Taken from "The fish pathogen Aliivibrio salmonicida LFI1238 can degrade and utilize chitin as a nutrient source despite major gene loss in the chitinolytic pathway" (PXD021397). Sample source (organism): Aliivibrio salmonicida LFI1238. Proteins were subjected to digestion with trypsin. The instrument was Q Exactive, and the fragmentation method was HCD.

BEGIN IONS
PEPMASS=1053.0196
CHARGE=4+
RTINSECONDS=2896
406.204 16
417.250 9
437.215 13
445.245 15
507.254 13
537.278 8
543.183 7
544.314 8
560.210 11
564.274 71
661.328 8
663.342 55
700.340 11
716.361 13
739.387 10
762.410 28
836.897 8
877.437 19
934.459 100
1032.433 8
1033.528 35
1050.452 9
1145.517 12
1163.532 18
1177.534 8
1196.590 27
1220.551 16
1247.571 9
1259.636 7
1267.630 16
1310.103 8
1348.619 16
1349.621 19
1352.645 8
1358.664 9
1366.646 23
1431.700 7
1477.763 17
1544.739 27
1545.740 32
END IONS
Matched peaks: 406.204 y4 | 507.254 y5 +T | 564.274 y6 +G | 663.342 y7 +V | 762.410 y8 +V | 877.437 y9 +D | 934.459 y10 +G | 1033.528 y11 +V | 1196.590 y12 +Y | 1267.630 y13 +A | 1477.763 y15 +PL | 739.387 y15^2 | 437.215 b4 | 1050.452 b10 | 1163.532 b11 +I | 1220.551 b12 +G | 1544.739 b15 +PIN | 836.897 b16^2 +Q | 1310.103 b24^2 | 1366.646 b25^2 +I | 1032.433 b10-18 | 1145.517 b11-18 | 445.245 int(PLAY) | 544.314 int(PLAYV) | 1545.740 b15+i
Sequences that fit:
1. EGIHPDQEGSIGPINQIEEM[Oxidation]QKDGIPLAYVGDVVGTGSSR, 0.90
Mods: oxidation on M20
Theoretical neutral mass: 4208.0332 Da
Explained intensity: 80%
Bond coverage: 18 of 39
Organism: Aliivibrio salmonicida
Neutral mass: 4208.049 Da
Stretches of unproven order: E1-H4, P5-S10, P13-N15, I17-G24, P26-L27, G37-R40
Apparently also in the isolation window: WSNGDPVTADDFVYSFQR/2 at m/z 1052.47, with 537.278 y4 | 560.210 b5 | 700.340 y5 | 1247.571 y10 | 1348.619 y11